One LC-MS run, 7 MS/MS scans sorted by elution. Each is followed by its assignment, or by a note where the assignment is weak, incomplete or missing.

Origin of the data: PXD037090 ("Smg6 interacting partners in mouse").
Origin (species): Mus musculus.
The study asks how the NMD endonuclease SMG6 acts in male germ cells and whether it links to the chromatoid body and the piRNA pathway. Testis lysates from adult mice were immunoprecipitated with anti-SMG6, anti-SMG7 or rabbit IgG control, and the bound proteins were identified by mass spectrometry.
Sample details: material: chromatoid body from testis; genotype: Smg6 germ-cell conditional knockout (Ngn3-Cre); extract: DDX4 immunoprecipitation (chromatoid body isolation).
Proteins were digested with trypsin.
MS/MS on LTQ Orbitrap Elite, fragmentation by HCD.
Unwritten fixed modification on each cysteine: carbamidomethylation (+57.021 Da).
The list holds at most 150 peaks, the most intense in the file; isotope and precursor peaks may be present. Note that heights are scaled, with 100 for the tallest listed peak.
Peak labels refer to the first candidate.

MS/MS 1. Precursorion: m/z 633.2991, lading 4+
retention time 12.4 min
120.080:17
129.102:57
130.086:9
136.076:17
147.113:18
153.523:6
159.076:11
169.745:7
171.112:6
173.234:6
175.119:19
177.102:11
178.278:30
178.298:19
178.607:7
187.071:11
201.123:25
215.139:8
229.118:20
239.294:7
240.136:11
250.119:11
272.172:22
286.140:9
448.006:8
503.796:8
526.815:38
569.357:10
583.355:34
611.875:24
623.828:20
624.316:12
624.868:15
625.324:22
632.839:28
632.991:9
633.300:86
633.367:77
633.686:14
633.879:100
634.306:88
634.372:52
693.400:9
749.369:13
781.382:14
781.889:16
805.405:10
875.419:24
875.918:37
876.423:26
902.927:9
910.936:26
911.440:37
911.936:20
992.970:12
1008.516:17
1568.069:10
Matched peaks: 175.119 -> y1; 781.382 -> y15^2; 875.419 -> y17^2; 910.936 -> y18^2; 229.118 -> b2; 286.140 -> b3; 201.123 -> a2; 633.300 -> p^4; 120.080 -> F immonium; 136.076 -> Y immonium; 781.889 -> y15^2+i; 875.918 -> y17^2+i; 876.423 -> y17^2+2i; 911.440 -> y18^2+i; 911.936 -> y18^2+2i
Candidate: VEGFNYAGMGNSTNKKDAQSNAAR - 0.90
Modifications: none; Protein's organism: Mus musculus; Neutral mass: 2529.167 Da

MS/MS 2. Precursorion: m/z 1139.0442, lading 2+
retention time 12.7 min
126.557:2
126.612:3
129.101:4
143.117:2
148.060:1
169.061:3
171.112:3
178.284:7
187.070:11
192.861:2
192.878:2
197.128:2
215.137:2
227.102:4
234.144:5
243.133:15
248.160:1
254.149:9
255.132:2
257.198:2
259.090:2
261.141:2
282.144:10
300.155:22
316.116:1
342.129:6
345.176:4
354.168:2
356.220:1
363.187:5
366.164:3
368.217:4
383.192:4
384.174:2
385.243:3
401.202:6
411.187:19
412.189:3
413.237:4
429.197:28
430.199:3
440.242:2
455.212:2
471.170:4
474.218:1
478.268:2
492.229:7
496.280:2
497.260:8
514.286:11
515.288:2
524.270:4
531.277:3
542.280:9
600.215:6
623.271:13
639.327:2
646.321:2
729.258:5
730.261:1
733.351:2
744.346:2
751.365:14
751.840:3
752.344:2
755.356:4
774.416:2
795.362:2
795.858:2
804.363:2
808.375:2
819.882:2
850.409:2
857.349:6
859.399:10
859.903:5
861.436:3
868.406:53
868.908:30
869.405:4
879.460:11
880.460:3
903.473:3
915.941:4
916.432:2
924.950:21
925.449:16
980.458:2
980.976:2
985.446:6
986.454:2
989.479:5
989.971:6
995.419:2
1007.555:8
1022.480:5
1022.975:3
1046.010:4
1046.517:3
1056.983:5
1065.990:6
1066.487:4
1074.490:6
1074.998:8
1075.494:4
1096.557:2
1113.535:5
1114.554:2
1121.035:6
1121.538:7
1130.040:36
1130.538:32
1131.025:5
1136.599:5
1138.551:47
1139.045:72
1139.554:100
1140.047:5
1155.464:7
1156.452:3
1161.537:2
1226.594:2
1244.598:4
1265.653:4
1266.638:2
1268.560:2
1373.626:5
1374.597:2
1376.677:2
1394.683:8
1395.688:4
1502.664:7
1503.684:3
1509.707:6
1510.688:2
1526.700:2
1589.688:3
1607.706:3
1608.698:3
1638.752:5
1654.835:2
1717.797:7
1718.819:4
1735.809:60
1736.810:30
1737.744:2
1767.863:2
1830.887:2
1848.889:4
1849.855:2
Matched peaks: none made
Candidate: no reliable match
Neutral mass: 2276.074 Da

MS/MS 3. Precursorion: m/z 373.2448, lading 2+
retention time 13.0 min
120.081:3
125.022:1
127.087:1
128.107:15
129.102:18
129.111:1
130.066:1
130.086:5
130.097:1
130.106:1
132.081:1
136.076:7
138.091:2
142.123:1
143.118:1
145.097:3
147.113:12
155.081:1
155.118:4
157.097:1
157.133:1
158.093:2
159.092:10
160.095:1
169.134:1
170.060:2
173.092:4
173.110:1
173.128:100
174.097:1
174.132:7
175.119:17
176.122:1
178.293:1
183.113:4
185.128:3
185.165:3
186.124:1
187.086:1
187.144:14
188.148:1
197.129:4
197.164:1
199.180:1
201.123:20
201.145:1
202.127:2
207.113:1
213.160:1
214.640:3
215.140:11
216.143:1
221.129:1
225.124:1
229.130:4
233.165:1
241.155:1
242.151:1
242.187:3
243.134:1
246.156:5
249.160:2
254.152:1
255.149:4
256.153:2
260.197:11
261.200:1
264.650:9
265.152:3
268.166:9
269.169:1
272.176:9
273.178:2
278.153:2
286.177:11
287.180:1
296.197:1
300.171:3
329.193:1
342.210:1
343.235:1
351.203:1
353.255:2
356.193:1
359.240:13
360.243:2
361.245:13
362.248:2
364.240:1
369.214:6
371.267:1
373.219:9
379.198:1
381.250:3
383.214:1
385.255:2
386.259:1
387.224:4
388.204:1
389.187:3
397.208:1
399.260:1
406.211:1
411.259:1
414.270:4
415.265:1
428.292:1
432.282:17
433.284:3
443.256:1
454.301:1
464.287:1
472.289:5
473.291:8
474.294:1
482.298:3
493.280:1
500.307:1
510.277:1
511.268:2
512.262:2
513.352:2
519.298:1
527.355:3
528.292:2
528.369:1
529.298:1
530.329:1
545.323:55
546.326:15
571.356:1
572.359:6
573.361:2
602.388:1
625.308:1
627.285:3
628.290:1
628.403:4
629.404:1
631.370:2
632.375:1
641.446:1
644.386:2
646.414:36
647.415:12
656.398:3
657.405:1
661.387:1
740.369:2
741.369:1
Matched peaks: 147.113 -> y1; 260.197 -> y2; 361.245 -> y3; 432.282 -> y4; 646.414 -> y6; 201.123 -> b2; 129.102 -> y1-H2O; 130.086 -> y1-NH3; 242.187 -> y2-H2O; 343.235 -> y3-H2O; 414.270 -> y4-H2O; 527.355 -> y5-H2O; 628.403 -> y6-H2O; 183.113 -> b2-H2O; 296.197 -> b3-H2O; 173.128 -> a2; 364.240 -> p-H2O^2; 145.097 -> int AT-CO; 155.081 -> int AT-H2O; 157.133 -> int LA-CO; 173.092 -> int AT; 185.128 -> int LA; 187.144 -> int TL-CO; 197.129 -> int TL-H2O; 215.140 -> int TL; 268.166 -> int TLA-H2O; 286.177 -> int TLA; 387.224 -> int TLAT; 399.260 -> int LATL; 174.097 -> int AT+i; 174.132 -> a2+i; 188.148 -> int TL-CO+i; 202.127 -> b2+i; 216.143 -> int TL+i; 261.200 -> y2+i; 269.169 -> int TLA-H2O+i; 287.180 -> int TLA+i; 362.248 -> y3+i; 433.284 -> y4+i; 629.404 -> y6-H2O+i; 647.415 -> y6+i
Candidate: VTLATLK - 0.95
Modifications: none; Protein's organism: Mus musculus; Neutral mass: 744.475 Da
Probably mixed in: YLVIDEAHR, 3+, precursor 372.53. Ions: 175.119 -> y1; 383.214 -> y3; 512.262 -> y4; 627.285 -> y5; 740.369 -> y6

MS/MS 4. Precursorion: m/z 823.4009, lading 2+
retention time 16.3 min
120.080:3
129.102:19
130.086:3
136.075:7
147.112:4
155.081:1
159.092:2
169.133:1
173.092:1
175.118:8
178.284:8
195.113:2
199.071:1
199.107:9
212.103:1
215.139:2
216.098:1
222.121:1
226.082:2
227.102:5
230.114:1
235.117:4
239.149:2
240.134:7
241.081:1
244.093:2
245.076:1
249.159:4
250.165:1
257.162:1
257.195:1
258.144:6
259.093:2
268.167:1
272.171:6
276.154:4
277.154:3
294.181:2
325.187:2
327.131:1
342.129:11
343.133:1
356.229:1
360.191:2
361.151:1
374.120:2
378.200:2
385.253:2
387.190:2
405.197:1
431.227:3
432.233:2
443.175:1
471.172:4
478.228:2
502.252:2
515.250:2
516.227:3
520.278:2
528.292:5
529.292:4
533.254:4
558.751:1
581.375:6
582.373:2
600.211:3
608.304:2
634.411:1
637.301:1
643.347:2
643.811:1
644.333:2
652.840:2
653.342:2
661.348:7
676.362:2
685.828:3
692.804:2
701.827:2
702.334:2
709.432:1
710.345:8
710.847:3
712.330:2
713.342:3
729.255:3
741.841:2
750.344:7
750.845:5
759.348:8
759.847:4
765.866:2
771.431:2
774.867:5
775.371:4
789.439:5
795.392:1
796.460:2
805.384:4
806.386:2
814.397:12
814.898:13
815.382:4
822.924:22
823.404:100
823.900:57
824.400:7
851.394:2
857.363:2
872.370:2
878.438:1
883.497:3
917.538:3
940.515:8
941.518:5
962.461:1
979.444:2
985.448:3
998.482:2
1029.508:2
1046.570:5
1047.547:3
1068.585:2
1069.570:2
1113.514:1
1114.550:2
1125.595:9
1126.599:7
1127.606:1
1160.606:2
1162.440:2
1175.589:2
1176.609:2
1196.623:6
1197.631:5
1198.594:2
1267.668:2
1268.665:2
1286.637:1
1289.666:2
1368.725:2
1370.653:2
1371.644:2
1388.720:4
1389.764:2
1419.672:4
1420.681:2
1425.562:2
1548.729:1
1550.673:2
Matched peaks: none made
Candidate: unknown
Neutral mass: 1644.787 Da
Part of the spectrum fits: YLTAAGQGSSGAPVLPR, 2+, precursor 822.94. Ions: 175.118 -> y1; 272.171 -> y2; 277.154 -> b2; 378.200 -> b3; 385.253 -> y3; 520.278 -> b5; 581.375 -> y5; 709.432 -> y7; 883.497 -> y9; 940.515 -> y10; 1068.585 -> y11; 1125.595 -> y12; 1267.668 -> y14; 1368.725 -> y15

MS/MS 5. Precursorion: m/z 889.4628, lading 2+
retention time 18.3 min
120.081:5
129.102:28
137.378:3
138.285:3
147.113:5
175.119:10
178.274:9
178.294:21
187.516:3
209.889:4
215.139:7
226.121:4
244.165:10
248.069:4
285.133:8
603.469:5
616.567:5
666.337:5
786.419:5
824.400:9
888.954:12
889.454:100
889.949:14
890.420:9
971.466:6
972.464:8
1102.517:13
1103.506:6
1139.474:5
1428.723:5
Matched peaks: none made
Candidate: unassigned
Neutral mass: 1776.911 Da

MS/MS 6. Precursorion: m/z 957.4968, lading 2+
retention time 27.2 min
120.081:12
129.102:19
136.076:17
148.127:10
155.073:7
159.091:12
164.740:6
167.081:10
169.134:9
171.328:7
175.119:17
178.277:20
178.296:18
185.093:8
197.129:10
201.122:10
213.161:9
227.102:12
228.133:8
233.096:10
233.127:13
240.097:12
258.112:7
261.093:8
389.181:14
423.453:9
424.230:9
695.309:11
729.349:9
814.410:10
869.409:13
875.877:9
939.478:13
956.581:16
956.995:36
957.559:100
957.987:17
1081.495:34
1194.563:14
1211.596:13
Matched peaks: none made
Candidate: unknown
Neutral mass: 1912.979 Da

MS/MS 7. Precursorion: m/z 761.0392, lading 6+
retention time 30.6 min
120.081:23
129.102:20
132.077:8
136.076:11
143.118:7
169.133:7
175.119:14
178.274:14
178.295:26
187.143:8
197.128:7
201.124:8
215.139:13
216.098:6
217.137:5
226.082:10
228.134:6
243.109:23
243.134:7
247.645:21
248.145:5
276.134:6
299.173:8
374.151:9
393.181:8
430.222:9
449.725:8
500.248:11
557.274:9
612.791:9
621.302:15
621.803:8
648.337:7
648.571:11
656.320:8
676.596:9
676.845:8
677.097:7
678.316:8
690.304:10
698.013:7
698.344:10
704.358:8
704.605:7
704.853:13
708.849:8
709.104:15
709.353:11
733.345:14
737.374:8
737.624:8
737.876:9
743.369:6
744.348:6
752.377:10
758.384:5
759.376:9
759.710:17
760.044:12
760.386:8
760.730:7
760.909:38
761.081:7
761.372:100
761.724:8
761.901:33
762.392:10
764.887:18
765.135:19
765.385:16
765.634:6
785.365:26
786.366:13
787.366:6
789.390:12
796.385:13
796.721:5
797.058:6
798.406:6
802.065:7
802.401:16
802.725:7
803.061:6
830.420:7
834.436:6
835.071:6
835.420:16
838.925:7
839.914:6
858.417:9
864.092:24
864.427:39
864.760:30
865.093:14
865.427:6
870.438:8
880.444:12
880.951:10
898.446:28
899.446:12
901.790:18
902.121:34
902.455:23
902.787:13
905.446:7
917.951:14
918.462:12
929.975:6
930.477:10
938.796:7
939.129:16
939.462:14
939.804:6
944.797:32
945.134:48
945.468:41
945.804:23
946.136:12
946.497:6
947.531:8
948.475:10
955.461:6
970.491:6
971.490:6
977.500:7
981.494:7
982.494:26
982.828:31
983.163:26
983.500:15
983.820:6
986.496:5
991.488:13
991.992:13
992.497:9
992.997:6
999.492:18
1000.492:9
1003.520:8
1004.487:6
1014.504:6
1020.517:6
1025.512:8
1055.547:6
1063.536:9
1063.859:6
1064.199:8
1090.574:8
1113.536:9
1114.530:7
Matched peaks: none made
Candidate: unidentified
Neutral mass: 4560.192 Da